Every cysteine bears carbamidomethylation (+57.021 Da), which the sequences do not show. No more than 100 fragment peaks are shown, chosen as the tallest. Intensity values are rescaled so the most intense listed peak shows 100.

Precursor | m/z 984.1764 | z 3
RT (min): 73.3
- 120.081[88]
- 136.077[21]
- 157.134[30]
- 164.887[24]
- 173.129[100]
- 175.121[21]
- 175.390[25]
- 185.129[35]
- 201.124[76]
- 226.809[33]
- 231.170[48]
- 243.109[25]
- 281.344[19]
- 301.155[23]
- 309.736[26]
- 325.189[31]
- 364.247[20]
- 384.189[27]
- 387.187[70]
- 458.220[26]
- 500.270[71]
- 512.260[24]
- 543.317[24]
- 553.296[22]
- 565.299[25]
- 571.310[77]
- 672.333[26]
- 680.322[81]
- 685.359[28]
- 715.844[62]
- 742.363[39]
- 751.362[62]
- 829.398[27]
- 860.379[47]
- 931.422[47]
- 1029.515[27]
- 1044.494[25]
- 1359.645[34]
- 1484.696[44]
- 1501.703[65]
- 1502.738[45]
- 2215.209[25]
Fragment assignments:
173.129	int. LS-CO
120.081	imm. F
571.310	b6
201.124	int. LS
500.270	b5
387.187	b4
1501.703	b17
231.170	y2
1484.696	b17-NH3
742.363	b9
185.129	b2
1359.645	b15
157.134	a2
685.359	b8
1029.515	b12
829.398	b10
243.109	int. QN
543.317	a6
553.296	b6-H2O
Candidates:
* ALSDLAGGGSSLSNEAAIFSSLAAQNSVTVL	90%
Mods: none | Formula: C126H208N34O47 | Calculated mass: 2949.4931 Da | Matched intensity: 55% | Measured neutral mass: 2949.507 Da | Specificity: one end was not made by the enzyme | Order not fixed by the main ion series: A1-L2, S3-D4, S11-L12, S13-E15, I18-T29, V30-L31

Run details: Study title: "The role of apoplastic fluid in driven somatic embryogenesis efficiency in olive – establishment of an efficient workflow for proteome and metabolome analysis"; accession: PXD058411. The sample was prepared from Olea europaea subsp. europaea. Experimental condition: strain: cultivar Galega vulgar, embryogenic line; material: conditioned culture medium (secretome). Cleavage enzyme: trypsin. Instrument of acquisition: Orbitrap Exploris 240.